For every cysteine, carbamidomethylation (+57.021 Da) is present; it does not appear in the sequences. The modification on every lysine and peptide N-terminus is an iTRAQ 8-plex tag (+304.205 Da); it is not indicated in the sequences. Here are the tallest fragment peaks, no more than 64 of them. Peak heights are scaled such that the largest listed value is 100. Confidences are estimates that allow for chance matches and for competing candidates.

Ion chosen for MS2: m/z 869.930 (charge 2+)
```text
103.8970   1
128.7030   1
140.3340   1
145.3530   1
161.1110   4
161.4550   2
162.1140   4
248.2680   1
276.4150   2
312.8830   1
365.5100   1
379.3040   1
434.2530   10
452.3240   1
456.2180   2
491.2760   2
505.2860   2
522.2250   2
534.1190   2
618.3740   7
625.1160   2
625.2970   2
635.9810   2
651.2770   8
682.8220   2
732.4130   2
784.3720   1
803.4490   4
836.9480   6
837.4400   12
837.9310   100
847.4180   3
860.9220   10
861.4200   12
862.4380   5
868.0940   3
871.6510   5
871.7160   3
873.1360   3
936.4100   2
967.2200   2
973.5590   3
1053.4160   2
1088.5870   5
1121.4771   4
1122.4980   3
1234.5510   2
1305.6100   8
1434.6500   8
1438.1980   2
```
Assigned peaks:
mz,ion
434.2530,b1
505.2860,b2
522.2250,y4
618.3740,b3
651.2770,y5
732.4130,b4
803.4490,b5
837.9310,parent-CH4SO^2
860.9220,parent-H2O^2
861.4200,parent-NH3^2
936.4100,y8
973.5590,b7
1088.5870,b8
1121.4771,y10
1234.5510,y11
1305.6100,y12
Suggested sequence: EAINAGIDEEM[Oxidation]AR
ID confidence: 99%
Alternatives: none
Formula: C64[13C]7H119N20[15N]O27S
Calculated monoisotopic mass: 1737.8510 Da
Matched intensity: 67%
Cleavages seen: 8 of 12
Taxon: Phaeodactylum tricornutum
Measured neutral mass: 1737.845 Da
Order not fixed by the main ion series: G6-I7, E10-R13

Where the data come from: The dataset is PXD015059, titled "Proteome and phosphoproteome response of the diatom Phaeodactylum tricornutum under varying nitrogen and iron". organism=Phaeodactylum tricornutum. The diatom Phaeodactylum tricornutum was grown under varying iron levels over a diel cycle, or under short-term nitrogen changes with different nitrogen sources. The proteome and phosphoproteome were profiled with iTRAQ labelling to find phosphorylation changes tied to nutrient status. Sample details: material: cells. The digest was prepared with trypsin. Tandem mass spectra were obtained on LTQ Orbitrap Velos.